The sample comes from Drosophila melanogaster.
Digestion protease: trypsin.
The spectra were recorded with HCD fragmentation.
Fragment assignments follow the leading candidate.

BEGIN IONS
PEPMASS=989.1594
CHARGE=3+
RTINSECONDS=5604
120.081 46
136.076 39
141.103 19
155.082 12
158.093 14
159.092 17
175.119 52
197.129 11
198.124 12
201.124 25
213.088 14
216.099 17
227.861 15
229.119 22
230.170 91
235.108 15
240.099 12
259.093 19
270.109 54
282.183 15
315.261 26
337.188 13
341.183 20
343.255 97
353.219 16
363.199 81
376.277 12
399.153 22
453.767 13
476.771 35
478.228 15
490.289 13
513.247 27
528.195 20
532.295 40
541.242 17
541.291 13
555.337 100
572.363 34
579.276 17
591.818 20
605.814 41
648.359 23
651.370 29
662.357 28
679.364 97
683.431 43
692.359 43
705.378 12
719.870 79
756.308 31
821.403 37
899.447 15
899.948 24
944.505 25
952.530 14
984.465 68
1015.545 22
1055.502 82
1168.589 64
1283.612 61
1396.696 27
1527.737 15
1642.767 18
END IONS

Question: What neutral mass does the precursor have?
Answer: By the relation M = (m/z − 1.00728) × 3, M is 2964.456 Da.

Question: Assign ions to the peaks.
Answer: {"immonium Y": 136.076, "internal PG": 155.082, "y(1)-NH3": 158.093, "y(1)": 175.119, "internal LD-CO": 201.124, "internal PD": 213.088, "internal LD": 229.119, "cleaved tag": 230.170, "internal AY": 235.108, "internal EE": 259.093, "internal PGD": 270.109, "y(3)": 363.199, "internal PGDE": 399.153, "b(7)²⁺": 476.771, "y(4)": 478.228, "internal PGDEE": 528.195, "b(8)²⁺": 541.291, "y(5)": 579.276, "b(9)²⁺": 605.814, "b(10)²⁺": 662.357, "b(4)": 683.431, "y(6)": 692.359, "b(11)²⁺": 719.870, "y(7)": 821.403, "b(14)²⁺": 899.447, "b(14)²⁺ M+1": 899.948, "b(7)": 952.530, "y(8)": 984.465, "y(9)": 1055.502, "y(10)": 1168.589, "y(11)": 1283.612, "y(12)": 1396.696, "y(13)": 1527.737, "y(14)": 1642.767}

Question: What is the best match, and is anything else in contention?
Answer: LPDK[+229.1629]PGDEELDMLDLAYELTDTSR
Reliability: 0.99
Competing matches: n/a

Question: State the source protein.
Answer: Adrenodoxin-like protein 2, mitochondrial (Fdx2, Q8SZA8), residues 101 to 124.

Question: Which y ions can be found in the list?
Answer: y1, y3, y4, y5, y6, y7, y8, y9, y10, y11, y12, y13 and y14.

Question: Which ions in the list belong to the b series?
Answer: b4, b7, b8, b9, b10, b11 and b14.

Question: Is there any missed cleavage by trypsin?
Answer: No missed sites.